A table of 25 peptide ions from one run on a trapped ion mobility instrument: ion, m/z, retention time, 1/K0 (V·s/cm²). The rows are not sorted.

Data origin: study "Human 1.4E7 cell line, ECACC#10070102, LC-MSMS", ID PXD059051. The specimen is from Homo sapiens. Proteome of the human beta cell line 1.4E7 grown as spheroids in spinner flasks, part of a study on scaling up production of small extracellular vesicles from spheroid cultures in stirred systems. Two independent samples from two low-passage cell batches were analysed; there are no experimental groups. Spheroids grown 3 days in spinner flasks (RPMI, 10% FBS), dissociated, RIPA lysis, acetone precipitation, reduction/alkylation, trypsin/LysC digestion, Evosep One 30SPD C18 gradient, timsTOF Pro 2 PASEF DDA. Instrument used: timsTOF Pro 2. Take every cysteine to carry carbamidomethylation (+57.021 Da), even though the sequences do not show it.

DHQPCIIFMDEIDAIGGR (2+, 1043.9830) RT 41.6 min; 1/K0 = 1.174
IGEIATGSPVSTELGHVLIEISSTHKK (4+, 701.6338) RT 40.3 min; 1/K0 = 0.934
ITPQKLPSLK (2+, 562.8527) RT 18.1 min; 1/K0 = 0.886
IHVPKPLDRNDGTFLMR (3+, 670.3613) RT 25.6 min; 1/K0 = 0.863
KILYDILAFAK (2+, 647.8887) RT 37.6 min; 1/K0 = 0.965
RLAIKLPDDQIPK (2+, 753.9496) RT 24.9 min; 1/K0 = 1.017
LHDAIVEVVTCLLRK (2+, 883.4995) RT 42.1 min; 1/K0 = 1.159
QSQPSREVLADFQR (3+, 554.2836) RT 21.8 min; 1/K0 = 0.815
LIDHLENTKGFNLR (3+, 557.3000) RT 22.7 min; 1/K0 = 0.871
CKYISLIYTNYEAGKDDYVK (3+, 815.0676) RT 30.2 min; 1/K0 = 1.024
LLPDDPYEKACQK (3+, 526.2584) RT 17.0 min; 1/K0 = 0.806
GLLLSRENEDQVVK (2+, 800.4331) RT 20.1 min; 1/K0 = 1.071
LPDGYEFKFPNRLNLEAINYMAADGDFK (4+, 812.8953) RT 40.9 min; 1/K0 = 1.018
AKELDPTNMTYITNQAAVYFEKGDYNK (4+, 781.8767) RT 37.2 min; 1/K0 = 0.966
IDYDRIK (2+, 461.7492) RT 11.6 min; 1/K0 = 0.799
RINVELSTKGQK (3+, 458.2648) RT 10.4 min; 1/K0 = 0.768
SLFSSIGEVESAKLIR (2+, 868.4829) RT 36.3 min; 1/K0 = 1.160
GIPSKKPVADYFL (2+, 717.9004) RT 29.9 min; 1/K0 = 1.006
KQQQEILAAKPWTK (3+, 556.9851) RT 17.3 min; 1/K0 = 0.854
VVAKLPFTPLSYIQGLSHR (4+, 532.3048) RT 40.1 min; 1/K0 = 0.844
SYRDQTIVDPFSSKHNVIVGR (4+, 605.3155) RT 24.9 min; 1/K0 = 0.874
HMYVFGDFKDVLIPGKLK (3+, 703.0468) RT 35.5 min; 1/K0 = 0.978
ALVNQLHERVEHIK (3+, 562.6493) RT 17.8 min; 1/K0 = 0.846
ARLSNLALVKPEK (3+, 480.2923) RT 17.4 min; 1/K0 = 0.781
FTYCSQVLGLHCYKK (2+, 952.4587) RT 23.4 min; 1/K0 = 1.174